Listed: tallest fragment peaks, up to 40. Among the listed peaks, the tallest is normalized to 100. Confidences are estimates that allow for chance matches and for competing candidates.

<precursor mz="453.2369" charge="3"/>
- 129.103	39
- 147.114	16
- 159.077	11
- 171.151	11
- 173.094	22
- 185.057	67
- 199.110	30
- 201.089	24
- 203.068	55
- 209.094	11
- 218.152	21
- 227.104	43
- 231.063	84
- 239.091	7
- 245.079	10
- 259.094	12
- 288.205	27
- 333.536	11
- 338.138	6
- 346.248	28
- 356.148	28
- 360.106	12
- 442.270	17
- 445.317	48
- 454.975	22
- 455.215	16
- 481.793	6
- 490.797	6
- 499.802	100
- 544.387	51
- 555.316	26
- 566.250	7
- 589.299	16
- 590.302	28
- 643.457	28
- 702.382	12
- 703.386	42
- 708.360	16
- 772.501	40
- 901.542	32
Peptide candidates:
  DDEPEEVVVKAK | 0.99
PTMs: none; Calculated monoisotopic mass: 1356.6773 Da; Error: +8.5 ppm; Share of listed intensity explained: 71%; Bond coverage: 10 of 11; Protein match: DNA excision repair protein ERCC-6-like (ERCC6L, Q2NKX8); Protein positions: 1007-1018; Species: Homo sapiens; Observed mass: 1356.689 Da; Residues the ladder does not order: none
Peak labels: 129.103 = y1-H2O; 147.114 = y1; 199.110 = internal-EP-CO; 203.068 = a2; 209.094 = internal-EP-H2O; 218.152 = y2; 227.104 = internal-EP; 231.063 = b2; 245.079 = internal-DE; 259.094 = internal-EE; 333.536 = y9^3; 338.138 = internal-EPE-H2O; 346.248 = y3; 356.148 = internal-EPE; 360.106 = b3; 442.270 = y8-H2O^2; 445.317 = y4; 455.215 = internal-PEEV; 490.797 = y9-H2O^2; 499.802 = y9^2; 544.387 = y5; 555.316 = y10-H2O^2; 643.457 = y6; 772.501 = y7; 901.542 = y8

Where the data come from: The biological source of the sample is Homo sapiens. Peptides were generated by digestion with trypsin. Dissociation method: HCD.